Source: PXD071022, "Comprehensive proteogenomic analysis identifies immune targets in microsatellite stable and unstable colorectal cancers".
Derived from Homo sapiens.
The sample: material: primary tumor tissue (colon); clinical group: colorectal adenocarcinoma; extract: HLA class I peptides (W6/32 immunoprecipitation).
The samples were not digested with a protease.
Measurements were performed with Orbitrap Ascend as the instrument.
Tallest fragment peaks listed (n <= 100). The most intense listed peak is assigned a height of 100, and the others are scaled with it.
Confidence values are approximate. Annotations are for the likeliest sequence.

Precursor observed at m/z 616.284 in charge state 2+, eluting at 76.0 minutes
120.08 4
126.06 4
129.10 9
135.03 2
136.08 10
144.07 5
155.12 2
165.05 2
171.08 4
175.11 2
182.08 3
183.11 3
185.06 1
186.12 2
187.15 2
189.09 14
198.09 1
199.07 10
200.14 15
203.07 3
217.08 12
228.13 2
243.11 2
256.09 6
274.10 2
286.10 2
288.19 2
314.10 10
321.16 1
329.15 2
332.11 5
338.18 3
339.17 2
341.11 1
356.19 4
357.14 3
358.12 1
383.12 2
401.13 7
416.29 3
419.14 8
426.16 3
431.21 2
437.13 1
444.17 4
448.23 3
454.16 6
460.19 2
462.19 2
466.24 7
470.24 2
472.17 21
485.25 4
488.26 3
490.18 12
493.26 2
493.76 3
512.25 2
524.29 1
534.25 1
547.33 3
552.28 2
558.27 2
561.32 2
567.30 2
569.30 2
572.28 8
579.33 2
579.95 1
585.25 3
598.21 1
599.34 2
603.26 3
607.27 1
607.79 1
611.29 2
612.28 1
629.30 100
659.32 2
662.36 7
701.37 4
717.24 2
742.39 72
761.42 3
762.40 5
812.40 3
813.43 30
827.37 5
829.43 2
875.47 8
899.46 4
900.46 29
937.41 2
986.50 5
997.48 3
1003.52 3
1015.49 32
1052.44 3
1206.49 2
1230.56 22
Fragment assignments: {"182.08": "y1+ +Y", "338.18": "y2+ +R", "485.25": "y3+ +F", "572.28": "y4+ +S", "629.30": "y5+ +G", "742.39": "y6+ +I", "813.43": "y7+ +A", "900.46": "y8+ +S", "1015.49": "y9+ +D", "217.08": "b2+ +DT", "332.11": "b3+ +D", "419.14": "b4+ +S", "490.18": "b5+ +A", "603.26": "b6+ +I", "321.16": "y2-NH3+", "611.29": "y5-H2O+", "612.28": "y5-NH3+", "997.48": "y9-H2O+", "199.07": "b2-H2O+", "314.10": "b3-H2O+", "401.13": "b4-H2O+", "472.17": "b5-H2O+", "585.25": "b6-H2O+", "189.09": "a2+", "462.19": "a5+", "185.06": "DS-H2O internal", "203.07": "DS internal", "256.09": "DSA-H2O internal", "274.10": "DSA internal", "448.23": "GSFR internal", "120.08": "F immonium", "136.08": "Y immonium"}
Interpretation: DTDSAIGSFRY
Confidence in the match: almost certain, 99%
Formula: C53H78N14O20
Calculated mass: 1230.5517 Da
Explained intensity: 66%
Cleavages seen: 9 of 10
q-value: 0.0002
Protein: Serine/threonine/tyrosine-interacting-like protein 2 (STYXL2, Q5VZP5)
Neutral mass: 1230.553 Da
Order not fixed by the main ion series: D1-T2
Further peaks fit a co-eluting peptide: NLQNVDMKIGV (2+, m/z 615.83): y2+ 175.11, b2+ 228.13, y3+ 288.19, b3+ 356.19, y4+ 416.29, b4+ 470.24, y5+ 547.33, b5+ 569.30, y6+ 662.36, y8+ 875.47, y9+ 1003.52